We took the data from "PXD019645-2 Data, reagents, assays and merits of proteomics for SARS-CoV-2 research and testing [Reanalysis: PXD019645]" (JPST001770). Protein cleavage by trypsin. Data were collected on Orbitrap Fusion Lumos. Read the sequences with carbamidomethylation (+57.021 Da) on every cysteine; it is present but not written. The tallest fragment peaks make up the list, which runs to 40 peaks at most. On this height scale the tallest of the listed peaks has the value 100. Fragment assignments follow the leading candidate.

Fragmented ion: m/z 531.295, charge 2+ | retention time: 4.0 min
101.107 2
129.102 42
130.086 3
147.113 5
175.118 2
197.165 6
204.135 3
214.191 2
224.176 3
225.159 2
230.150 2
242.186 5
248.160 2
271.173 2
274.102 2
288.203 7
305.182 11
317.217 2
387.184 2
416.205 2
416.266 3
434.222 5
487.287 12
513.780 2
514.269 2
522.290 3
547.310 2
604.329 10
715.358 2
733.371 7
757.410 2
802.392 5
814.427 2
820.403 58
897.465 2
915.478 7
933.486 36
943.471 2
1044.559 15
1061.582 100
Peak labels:
147.11,y1+
248.16,y2+
305.18,y3+
434.22,y4+
547.31,y5+
604.33,y6+
733.37,y7+
820.40,y8+
933.49,y9+
242.19,b2+
757.41,b7+
814.43,b8+
915.48,b9+
129.10,y1-H2O+
130.09,y1-NH3+
230.15,y2-H2O+
715.36,y7-H2O+
802.39,y8-H2O+
224.18,b2-H2O+
225.16,b2-NH3+
897.47,b9-H2O+
101.11,a1+
214.19,a2+
522.29,precursor-H2O++
1061.58,precursor+
274.10,SEG internal
387.18,LSEG internal
Peptide call: KLSEGLEGTK (99%)
Modifications: none | Matched intensity: 84% | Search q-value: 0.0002 | Stretches of unproven order: none